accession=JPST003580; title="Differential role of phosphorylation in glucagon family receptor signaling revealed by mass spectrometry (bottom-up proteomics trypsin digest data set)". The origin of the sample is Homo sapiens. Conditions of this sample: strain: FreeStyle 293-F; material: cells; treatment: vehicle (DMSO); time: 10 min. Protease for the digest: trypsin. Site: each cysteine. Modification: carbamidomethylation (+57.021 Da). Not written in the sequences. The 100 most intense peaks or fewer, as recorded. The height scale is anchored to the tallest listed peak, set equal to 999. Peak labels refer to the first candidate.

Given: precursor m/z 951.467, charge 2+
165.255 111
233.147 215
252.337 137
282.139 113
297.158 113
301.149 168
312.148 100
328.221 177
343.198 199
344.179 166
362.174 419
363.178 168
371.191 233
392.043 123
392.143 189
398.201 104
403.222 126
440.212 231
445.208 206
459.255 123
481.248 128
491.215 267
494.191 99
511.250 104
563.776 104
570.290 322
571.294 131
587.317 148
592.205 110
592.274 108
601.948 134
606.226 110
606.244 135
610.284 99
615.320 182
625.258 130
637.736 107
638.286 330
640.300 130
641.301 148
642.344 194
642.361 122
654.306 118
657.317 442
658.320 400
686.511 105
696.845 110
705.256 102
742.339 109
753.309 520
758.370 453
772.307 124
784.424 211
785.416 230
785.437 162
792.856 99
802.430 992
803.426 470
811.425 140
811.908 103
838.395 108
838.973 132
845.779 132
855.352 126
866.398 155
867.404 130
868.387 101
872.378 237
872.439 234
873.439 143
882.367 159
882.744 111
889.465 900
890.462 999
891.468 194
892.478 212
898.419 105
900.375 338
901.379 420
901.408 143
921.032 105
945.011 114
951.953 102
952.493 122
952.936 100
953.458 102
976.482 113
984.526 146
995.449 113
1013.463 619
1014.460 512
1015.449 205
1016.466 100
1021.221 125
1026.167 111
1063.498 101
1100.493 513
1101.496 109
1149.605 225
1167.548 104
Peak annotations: 233.147 is y2 +TL, 802.430 is y8, 889.465 is y9 +S, 1149.605 is y11 +FI, 362.174 is b3 +FDV, 638.286 is b5 +FE, 753.309 is b6 +D, 900.375 is b7 +F, 1013.463 is b8 +I, 1100.493 is b9 +S, 343.198 is y3-18, 344.179 is y3-17, 784.424 is y8-18, 785.416 is y8-17, 872.439 is y9-17, 984.526 is y10-18, 882.367 is b7-18, 995.449 is b8-18, 610.284 is a5, 872.378 is a7, 301.149 is AQT internal, 371.191 is PTTA internal, 392.143 is FED internal, 491.215 is DVFE internal, 570.290 is PTTAAQ internal, 363.178 is b3 isotope, 571.294 is PTTAAQ internal isotope, 803.426 is y8 isotope, 873.439 is y9-17 isotope, 890.462 is y9 isotope, 891.468 is y9 2nd isotope, 892.478 is y9 3rd isotope, 1014.460 is b8 isotope, 1101.496 is b9 isotope
Best hit: FDVFEDFISPTTAAQTL
Posterior probability: 90%
Competing matches: none
Chemical formula: C88H128N18O29 | Bond coverage: 7 of 16 | Protein: Importin-7 (IPO7, O95373) | Location: 380-396 | Neutral mass: 1900.919 Da | Termini: one end was not made by the enzyme